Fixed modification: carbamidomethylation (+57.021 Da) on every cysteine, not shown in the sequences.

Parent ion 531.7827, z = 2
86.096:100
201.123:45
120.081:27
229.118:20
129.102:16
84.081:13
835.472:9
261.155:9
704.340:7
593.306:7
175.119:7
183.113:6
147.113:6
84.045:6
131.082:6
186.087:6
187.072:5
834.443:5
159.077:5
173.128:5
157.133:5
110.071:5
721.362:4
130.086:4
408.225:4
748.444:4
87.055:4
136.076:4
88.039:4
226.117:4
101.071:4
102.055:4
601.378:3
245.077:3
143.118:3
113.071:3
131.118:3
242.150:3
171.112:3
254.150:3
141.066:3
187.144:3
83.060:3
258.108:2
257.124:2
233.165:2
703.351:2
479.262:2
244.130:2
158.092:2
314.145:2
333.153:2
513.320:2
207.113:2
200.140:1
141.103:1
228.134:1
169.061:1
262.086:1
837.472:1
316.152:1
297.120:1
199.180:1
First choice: DLLQNAFNK
Confidence: firm
Other contenders: none in contention
Modifications: none | Molecular formula: C47H75N13O15 | Mass error: +0.3 ppm | Intensity explained: 71% | Bonds covered: 7 of 8 | Species: Helicobacter pylori | Neutral mass: 1061.551 Da
Peak identities: {"y1": 147.113, "y2": 261.155, "y3": 408.225, "y4": 479.262, "y5": 593.306, "y6": 721.362, "y7": 834.443, "b2": 229.118, "y1-H2O": 129.102, "y1-NH3": 130.086, "y2-NH3": 244.130, "y6-NH3": 704.340, "a1": 88.039, "a2": 201.123, "NA-CO internal": 158.092, "NA internal": 186.087, "LQ internal": 242.150, "QNA internal": 314.145, "imm Q-NH3": 84.045, "imm K-NH3": 84.081, "imm L/I": 86.096, "imm N": 87.055, "imm Q": 101.071, "imm F": 120.081}

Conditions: Proteolysis: trypsin.